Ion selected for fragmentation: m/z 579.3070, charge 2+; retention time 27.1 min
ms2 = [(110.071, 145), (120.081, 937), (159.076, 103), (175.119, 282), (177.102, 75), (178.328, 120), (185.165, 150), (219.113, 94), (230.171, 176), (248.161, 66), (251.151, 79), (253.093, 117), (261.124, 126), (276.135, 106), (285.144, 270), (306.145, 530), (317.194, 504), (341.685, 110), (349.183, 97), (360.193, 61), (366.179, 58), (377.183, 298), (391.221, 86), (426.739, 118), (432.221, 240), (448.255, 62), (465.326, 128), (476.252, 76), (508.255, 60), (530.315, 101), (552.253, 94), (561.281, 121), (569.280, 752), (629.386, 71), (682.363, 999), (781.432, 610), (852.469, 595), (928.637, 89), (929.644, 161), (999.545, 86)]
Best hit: TGFAVIHDAAR
Confidence: secure, 99%
Other possibilities: none
PTMs: none | Calculated monoisotopic mass: 1156.5989 Da | Error: +0.5 ppm | Intensity explained: 82% | From protein: Cyclin-dependent kinase 4 inhibitor C (CDKN2C, P42773) | Protein positions: 69-79 | Stretches of unproven order: T1-G2
Annotation:
- 682.36: y(6)
- 120.08: Imm-F
- 569.28: y(5)
- 781.43: y(7)
- 852.47: y(8)
- 306.15: b(3)
- 317.19: y(3)
- 377.18: b(4)
- 175.12: y(1)
- 285.14: y(5)++
- 432.22: y(4)
- 110.07: Imm-H
- 426.74: y(8)++
- 253.09: HD internal
- 341.69: y(6)++
- 276.14: y(5)-H2O++
- 159.08: b(2)
- 219.11: FA internal
- 552.25: y(5)-NH3
- 999.55: y(9)
- 391.22: y(7)++
- 251.15: IH internal
- 476.25: b(5)
- 448.26: a(5)
- 366.18: IHD internal

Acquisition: organism=Homo sapiens. Digest: trypsin. Setup: Orbitrap Fusion Lumos, HCD.